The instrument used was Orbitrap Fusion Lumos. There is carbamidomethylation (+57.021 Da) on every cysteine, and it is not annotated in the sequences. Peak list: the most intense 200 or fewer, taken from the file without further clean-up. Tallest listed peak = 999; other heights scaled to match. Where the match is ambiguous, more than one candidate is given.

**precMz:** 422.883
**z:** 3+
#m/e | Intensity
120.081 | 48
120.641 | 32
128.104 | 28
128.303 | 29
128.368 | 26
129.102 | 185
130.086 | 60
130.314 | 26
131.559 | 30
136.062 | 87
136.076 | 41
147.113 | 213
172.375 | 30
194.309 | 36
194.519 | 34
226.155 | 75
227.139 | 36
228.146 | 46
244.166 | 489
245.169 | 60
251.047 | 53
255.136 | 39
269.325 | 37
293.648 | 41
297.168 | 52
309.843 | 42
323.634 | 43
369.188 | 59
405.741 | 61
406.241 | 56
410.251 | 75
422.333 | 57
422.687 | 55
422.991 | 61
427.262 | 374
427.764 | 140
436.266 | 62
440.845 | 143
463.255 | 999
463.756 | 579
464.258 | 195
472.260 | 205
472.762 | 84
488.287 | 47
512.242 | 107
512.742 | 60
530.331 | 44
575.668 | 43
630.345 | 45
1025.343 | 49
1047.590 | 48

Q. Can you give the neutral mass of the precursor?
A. That works out to 1265.627 Da: (m/z − 1.00728) × 3.

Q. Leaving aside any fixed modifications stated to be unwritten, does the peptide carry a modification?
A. Yes, modified as follows: phosphorylation on S3.

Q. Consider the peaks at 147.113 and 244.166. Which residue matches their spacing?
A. Gap of 97.053 observed, consistent with residue mass 97.053 for proline (P).

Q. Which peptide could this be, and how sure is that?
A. RAS[+79.9663]LFPRDPK
Conf.: very high, 99%

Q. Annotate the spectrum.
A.
ion	m/z
Imm-F	120.081
y1-H2O	129.102
y1-NH3	130.086
y1	147.113
y2-H2O	226.155
y2-NH3	227.139
b2	228.146
y2	244.166
y2+i	245.169
b3-H3PO4	297.168
int. PRD	369.188
b7-H3PO4(2+)	405.741
b7-H3PO4(2+)+i	406.241
b4-H3PO4	410.251
b8-H3PO4(2+)	463.255
b8-H3PO4(2+)+i	463.756
b8-H3PO4(2+)+2i	464.258
b8(2+)	512.242
b8(2+)+i	512.742

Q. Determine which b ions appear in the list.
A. b2 and b8.